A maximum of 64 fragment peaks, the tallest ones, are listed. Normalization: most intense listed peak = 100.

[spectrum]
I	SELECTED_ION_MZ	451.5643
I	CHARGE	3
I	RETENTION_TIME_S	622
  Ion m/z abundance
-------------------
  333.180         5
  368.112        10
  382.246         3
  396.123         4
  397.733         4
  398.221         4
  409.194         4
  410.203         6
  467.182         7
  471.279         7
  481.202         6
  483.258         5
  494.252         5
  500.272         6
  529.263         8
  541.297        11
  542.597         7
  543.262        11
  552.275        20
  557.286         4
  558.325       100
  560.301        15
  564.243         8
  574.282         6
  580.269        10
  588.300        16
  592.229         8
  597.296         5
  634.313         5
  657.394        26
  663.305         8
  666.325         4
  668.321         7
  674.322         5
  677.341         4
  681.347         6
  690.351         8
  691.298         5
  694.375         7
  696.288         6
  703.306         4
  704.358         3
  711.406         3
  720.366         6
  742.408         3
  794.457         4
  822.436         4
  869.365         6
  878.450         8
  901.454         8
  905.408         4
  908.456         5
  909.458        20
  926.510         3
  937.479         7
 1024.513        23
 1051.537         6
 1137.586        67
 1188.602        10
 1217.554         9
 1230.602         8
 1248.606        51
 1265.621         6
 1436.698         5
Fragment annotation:
333.180: y3
558.325: y5
657.394: y6
794.457: y7
397.733: y7 2+
909.458: y8
1024.513: y9
1137.586: y10
1265.621: y11
696.288: b6
541.297: y5-NH3
560.301: y10-H2O 2+
1248.606: y11-NH3
580.269: b10-NH3 2+
1230.602: b11-NH3
368.112: internal DDH
382.246: internal PKR
467.182: internal DDHV
481.202: internal IDDH
Candidate: SQIDDHVPKRAS
Estimated confidence: 99%
Could also be: none
Molecular formula: C56H93N19O20
Precursor error: -9.9 ppm
Explained intensity: 57%
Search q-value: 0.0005
Protein match: Dihydropyrimidinase-related protein 5 (Dpysl5, Q9JHU0)
Position in protein: 538-549
Neutral mass: 1351.671 Da
Residues the ladder does not order: P8-K9, R10-S12

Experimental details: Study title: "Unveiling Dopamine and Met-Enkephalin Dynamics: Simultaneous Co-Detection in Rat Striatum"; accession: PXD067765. Sample species: Rattus norvegicus. Conditions of this sample: material: striatal slice releasate; extract: C18 microbead capture. There was no protease digestion in this experiment. These spectra were measured on timsTOF Pro 2.